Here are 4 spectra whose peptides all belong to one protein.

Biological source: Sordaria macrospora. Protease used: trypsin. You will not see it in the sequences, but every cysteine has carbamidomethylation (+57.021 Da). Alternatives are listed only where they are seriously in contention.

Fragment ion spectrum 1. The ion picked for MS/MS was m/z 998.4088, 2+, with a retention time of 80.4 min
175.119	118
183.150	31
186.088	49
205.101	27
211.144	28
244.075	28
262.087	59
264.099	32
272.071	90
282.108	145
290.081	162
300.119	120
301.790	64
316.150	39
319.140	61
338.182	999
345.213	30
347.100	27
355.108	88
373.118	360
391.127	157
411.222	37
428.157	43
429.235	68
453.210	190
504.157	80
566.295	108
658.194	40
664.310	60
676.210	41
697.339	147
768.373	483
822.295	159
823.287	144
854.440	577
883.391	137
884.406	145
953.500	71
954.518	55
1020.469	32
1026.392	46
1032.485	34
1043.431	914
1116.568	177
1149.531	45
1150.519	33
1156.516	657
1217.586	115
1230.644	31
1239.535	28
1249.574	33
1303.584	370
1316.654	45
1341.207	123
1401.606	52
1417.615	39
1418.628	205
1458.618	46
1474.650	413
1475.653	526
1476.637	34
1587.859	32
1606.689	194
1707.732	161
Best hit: ECTMGNFICDAMLDYR
Assignment confidence: very strong
Peak assignments:
175.119	118	y1
183.150	31	unassigned
186.088	49	unassigned
205.101	27	unassigned
211.144	28	unassigned
244.075	28	unassigned
262.087	59	a2
264.099	32	unassigned
272.071	90	b2-H2O
282.108	145	unassigned
290.081	162	b2
300.119	120	unassigned
301.790	64	unassigned
316.150	39	unassigned
319.140	61	int GNF
338.182	999	y2
345.213	30	unassigned
347.100	27	int CDA
355.108	88	unassigned
373.118	360	b3-H2O
391.127	157	b3
411.222	37	unassigned
428.157	43	unassigned
429.235	68	unassigned
453.210	190	y3
504.157	80	b4-H2O
566.295	108	y4
658.194	40	unassigned
664.310	60	unassigned
676.210	41	b6-NH3
697.339	147	y5
768.373	483	y6
822.295	159	b7-H2O
823.287	144	unassigned
854.440	577	unassigned
883.391	137	y7
884.406	145	unassigned
953.500	71	unassigned
954.518	55	unassigned
1020.469	32	unassigned
1026.392	46	unassigned
1032.485	34	unassigned
1043.431	914	y8
1116.568	177	unassigned
1149.531	45	unassigned
1150.519	33	unassigned
1156.516	657	y9
1217.586	115	unassigned
1230.644	31	unassigned
1239.535	28	unassigned
1249.574	33	unassigned
1303.584	370	y10
1316.654	45	unassigned
1341.207	123	unassigned
1401.606	52	unassigned
1417.615	39	y11
1418.628	205	unassigned
1458.618	46	unassigned
1474.650	413	y12
1475.653	526	y12 iso1
1476.637	34	unassigned
1587.859	32	unassigned
1606.689	194	unassigned
1707.732	161	unassigned

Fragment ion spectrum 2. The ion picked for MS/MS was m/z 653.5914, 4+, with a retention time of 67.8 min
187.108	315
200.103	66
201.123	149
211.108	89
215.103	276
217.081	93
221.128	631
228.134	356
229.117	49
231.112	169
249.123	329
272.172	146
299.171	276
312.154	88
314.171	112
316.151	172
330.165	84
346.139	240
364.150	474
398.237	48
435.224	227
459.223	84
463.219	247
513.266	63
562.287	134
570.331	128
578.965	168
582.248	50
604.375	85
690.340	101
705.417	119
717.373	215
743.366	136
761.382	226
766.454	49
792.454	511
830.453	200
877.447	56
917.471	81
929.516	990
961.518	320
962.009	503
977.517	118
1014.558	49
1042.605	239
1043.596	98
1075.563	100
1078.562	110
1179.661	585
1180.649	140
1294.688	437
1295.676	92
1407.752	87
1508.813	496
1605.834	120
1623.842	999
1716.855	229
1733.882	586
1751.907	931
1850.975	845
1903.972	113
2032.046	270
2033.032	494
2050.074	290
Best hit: FTDVVQAVQDTIDHIHSTTSIKR
Assignment confidence: very strong
Peak assignments:
187.108	315	int DV-CO
200.103	66	int QA
201.123	149	int SI
211.108	89	unassigned
215.103	276	int DV
217.081	93	int TD
221.128	631	a2
228.134	356	int VQ
229.117	49	int ID
231.112	169	b2-H2O
249.123	329	b2
272.172	146	unassigned
299.171	276	int VQA
312.154	88	int DTI-H2O
314.171	112	int DVV
316.151	172	int TDV
330.165	84	int DTI
346.139	240	b3-H2O
364.150	474	b3
398.237	48	int VVQA
435.224	227	a4
459.223	84	unassigned
463.219	247	b4
513.266	63	unassigned
562.287	134	b5
570.331	128	unassigned
578.965	168	unassigned
582.248	50	unassigned
604.375	85	y5
690.340	101	b6
705.417	119	y6
717.373	215	unassigned
743.366	136	b7-H2O
761.382	226	b7
766.454	49	unassigned
792.454	511	y7
830.453	200	unassigned
877.447	56	unassigned
917.471	81	y16-NH3²⁺
929.516	990	y8
961.518	320	y17²⁺
962.009	503	unassigned
977.517	118	unassigned
1014.558	49	unassigned
1042.605	239	y9
1043.596	98	unassigned
1075.563	100	unassigned
1078.562	110	unassigned
1179.661	585	y10
1180.649	140	unassigned
1294.688	437	y11
1295.676	92	unassigned
1407.752	87	y12
1508.813	496	y13
1605.834	120	y14-H2O
1623.842	999	y14
1716.855	229	unassigned
1733.882	586	y15-H2O
1751.907	931	y15
1850.975	845	y16
1903.972	113	y17-H2O
2032.046	270	y18-H2O
2033.032	494	y18-NH3
2050.074	290	y18

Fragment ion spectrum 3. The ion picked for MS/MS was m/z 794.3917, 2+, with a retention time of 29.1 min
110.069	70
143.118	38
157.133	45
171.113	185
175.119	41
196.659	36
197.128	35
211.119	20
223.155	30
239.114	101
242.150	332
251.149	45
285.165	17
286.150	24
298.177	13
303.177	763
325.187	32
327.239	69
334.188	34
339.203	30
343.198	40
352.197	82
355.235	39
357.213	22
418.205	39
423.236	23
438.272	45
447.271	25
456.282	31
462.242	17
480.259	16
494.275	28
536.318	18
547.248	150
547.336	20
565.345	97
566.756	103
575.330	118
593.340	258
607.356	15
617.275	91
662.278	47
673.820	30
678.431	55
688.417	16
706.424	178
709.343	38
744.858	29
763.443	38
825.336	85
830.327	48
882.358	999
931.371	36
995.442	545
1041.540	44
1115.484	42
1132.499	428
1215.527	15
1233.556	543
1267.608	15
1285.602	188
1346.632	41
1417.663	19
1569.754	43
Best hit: VAAITHIGYDEDQR
Assignment confidence: very strong
Peak assignments:
110.069	70	immonium H
143.118	38	a2
157.133	45	unassigned
171.113	185	b2
175.119	41	y1
196.659	36	unassigned
197.128	35	unassigned
211.119	20	int TH-CO
223.155	30	int HI-CO
239.114	101	int TH
242.150	332	b3
251.149	45	int HI
285.165	17	y2-H2O
286.150	24	y2-NH3
298.177	13	unassigned
303.177	763	y2
325.187	32	unassigned
327.239	69	a4
334.188	34	int ITH-H2O
339.203	30	unassigned
343.198	40	unassigned
352.197	82	int ITH
355.235	39	b4
357.213	22	int AAIT
418.205	39	y3
423.236	23	int AITH
438.272	45	b5-H2O
447.271	25	unassigned
456.282	31	b5
462.242	17	unassigned
480.259	16	unassigned
494.275	28	unassigned
536.318	18	unassigned
547.248	150	y4
547.336	20	unassigned
565.345	97	a6
566.756	103	y9²⁺
575.330	118	b6-H2O
593.340	258	b6
607.356	15	unassigned
617.275	91	y10²⁺
662.278	47	y5
673.820	30	y11²⁺
678.431	55	a7
688.417	16	b7-H2O
706.424	178	b7
709.343	38	y12²⁺
744.858	29	y13²⁺
763.443	38	b8
825.336	85	y6
830.327	48	unassigned
882.358	999	y7
931.371	36	unassigned
995.442	545	y8
1041.540	44	b10
1115.484	42	y9-NH3
1132.499	428	y9
1215.527	15	y10-H2O
1233.556	543	y10
1267.608	15	b12-H2O
1285.602	188	b12
1346.632	41	y11
1417.663	19	y12
1569.754	43	unassigned

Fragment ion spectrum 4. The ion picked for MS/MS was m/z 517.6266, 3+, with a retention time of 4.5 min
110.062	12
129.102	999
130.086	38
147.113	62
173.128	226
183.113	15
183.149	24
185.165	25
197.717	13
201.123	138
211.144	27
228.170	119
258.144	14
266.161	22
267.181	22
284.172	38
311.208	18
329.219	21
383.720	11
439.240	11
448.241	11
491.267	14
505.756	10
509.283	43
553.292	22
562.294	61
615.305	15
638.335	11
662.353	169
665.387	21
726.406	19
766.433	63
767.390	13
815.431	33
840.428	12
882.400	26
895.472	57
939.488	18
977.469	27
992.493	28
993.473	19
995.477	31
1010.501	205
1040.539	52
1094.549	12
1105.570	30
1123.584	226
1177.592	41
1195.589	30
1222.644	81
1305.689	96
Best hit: VKTVIDETRPQHK
Assignment confidence: very strong
Peak assignments:
110.062	12	unassigned
129.102	999	y1-H2O
130.086	38	y1-NH3
147.113	62	y1
173.128	226	int TV-CO
183.113	15	int TV-H2O
183.149	24	unassigned
185.165	25	unassigned
197.717	13	unassigned
201.123	138	int TV
211.144	27	b2-NH3
228.170	119	b2
258.144	14	unassigned
266.161	22	y2-H2O
267.181	22	unassigned
284.172	38	y2
311.208	18	b3-H2O
329.219	21	b3
383.720	11	y6²⁺
439.240	11	y7-H2O²⁺
448.241	11	y7²⁺
491.267	14	unassigned
505.756	10	y8²⁺
509.283	43	y4
553.292	22	y9-H2O²⁺
562.294	61	y9²⁺
615.305	15	unassigned
638.335	11	unassigned
662.353	169	y11²⁺
665.387	21	y5
726.406	19	y12²⁺
766.433	63	y6
767.390	13	unassigned
815.431	33	unassigned
840.428	12	unassigned
882.400	26	unassigned
895.472	57	y7
939.488	18	unassigned
977.469	27	unassigned
992.493	28	y8-H2O
993.473	19	y8-NH3
995.477	31	unassigned
1010.501	205	y8
1040.539	52	unassigned
1094.549	12	unassigned
1105.570	30	y9-H2O
1123.584	226	y9
1177.592	41	unassigned
1195.589	30	unassigned
1222.644	81	y10
1305.689	96	y11-H2O

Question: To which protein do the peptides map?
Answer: 5'-nucleotidase (SMACR_07282, A0A8S8ZLE5).

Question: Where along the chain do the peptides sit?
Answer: VKTVIDETRPQHK (131-143), FTDVVQAVQDTIDHIHSTTSIKR (254-276), VAAITHIGYDEDQR (277-290), ECTMGNFICDAMLDYR (412-427).

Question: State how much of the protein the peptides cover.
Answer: The protein has 614 residues and they cover 66 of them (11%).